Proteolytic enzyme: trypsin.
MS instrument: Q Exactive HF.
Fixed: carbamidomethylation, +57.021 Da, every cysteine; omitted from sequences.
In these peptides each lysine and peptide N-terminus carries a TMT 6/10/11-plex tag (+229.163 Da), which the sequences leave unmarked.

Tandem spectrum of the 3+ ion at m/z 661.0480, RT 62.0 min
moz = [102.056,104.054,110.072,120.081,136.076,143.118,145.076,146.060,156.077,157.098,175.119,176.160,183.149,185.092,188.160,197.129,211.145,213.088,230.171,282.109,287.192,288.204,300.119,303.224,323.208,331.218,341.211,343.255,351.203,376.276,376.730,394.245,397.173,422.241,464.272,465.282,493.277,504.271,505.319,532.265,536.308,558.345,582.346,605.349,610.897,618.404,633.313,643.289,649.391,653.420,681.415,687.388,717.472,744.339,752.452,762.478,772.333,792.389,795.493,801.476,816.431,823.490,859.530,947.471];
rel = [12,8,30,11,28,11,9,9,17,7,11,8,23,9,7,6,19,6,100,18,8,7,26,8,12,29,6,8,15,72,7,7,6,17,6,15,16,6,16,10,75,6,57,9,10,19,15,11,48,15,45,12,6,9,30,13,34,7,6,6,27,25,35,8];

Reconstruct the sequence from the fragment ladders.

The precursor has m/z 661.0480 and charge 3+, which gives a neutral mass of 1980.122 Da.

Starting from water plus a proton (19.018), the y series reads from the C-terminus:
y1 376.276: +357.258 = K(+229.16)
y2 536.308: +160.032 = C(+57.02)
y3 649.391: +113.083 = L/I
y4 762.478: +113.087 = L/I
y5 859.530: +97.052 = P
Difference between MH+ and the last y ion: 1121.60 = residues left unassigned

b ladder as read from the N-terminus, with a proton (1.007) as the base:
b1 331.218: +330.211 = T with the terminal +229.16
b? 582.346: +251.128 = residues left unassigned
b? 681.415: +99.069 = V
b? 752.452: +71.037 = A
b? 823.490: +71.038 = A

Joining the ladders at b 823.490 and y 859.530: 299.12 = residues left unassigned

These steps get as far as T<gap 251.128>VAA<gap 299.12>PLLCK, leaving the gaps open. Each L may be isoleucine.

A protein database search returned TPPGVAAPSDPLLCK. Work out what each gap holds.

251.128: PPG, 251.127 by calculation
299.12: PSD, 299.112 by calculation
The whole peptide comes to 1980.112 Da, against 1980.122 measured.

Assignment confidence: 99%
Explained peaks: 230.17 tag ion | 282.11 int(PSD-H2O) | 300.12 int(PSD) | 303.22 a1 | 331.22 b1 | 351.20 int(PPGV) | 376.28 y1 | 397.17 int(PSDP) | 422.24 int(PPGVA) | 493.28 int(PPGVAA) | 536.31 y2 | 582.35 b4 | 649.39 y3 | 653.42 a5 | 681.42 b5 | 752.45 b6 | 762.48 y4 | 795.49 a7 | 823.49 b7 | 859.53 y5